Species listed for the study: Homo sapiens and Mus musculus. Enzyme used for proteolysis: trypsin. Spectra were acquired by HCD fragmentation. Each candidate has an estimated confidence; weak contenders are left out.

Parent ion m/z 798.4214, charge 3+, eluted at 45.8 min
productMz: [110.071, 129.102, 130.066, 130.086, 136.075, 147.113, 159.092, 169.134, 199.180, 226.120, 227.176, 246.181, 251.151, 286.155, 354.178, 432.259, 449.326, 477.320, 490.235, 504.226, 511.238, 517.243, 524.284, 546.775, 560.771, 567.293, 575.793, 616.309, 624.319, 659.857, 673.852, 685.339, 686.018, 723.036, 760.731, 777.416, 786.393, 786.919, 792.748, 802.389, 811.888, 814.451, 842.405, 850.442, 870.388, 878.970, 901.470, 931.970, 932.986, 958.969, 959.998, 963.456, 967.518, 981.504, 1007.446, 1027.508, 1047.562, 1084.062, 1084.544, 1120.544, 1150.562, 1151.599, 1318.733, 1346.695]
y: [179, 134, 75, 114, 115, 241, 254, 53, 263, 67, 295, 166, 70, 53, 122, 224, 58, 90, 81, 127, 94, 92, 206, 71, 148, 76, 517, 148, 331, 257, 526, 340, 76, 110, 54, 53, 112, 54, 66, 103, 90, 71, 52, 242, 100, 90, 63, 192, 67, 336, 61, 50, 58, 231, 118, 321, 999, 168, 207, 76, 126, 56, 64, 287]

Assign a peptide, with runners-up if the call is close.
LLLHC(cam)EGRGNPVPQQYVWVK [secure]

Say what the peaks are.
1047.562 y8, 673.852 b12^2, 575.793 b10^2, 685.339 y17^3, 958.969 y16^2, 624.319 b11^2, 1027.508 y17^2, 227.176 b2, 1346.695 b12, 199.180 a2, 159.092 Imm-W, 850.442 b15^2, 147.113 y1, 981.504 b17^2, 432.259 y3, 524.284 y8^2, 931.970 b16^2, 110.071 Imm-H, 1084.062 y18^2, 246.181 y2, 616.309 int PQQYV, 129.102 y1-H2O, 1150.562 b10, 354.178 int PQQ, 136.075 Imm-Y, 130.086 y1-NH3, 723.036 y18^3, 802.389 int PQQYVW, 517.243 int PQQY, 878.970 y15^2, 477.320 b4, 814.451 y14^2, 251.151 int LH, 226.120 int PQ, 792.748 p-NH3^3, 449.326 a4, 760.731 y19^3, 286.155 int VW, 777.416 b14-H2O^2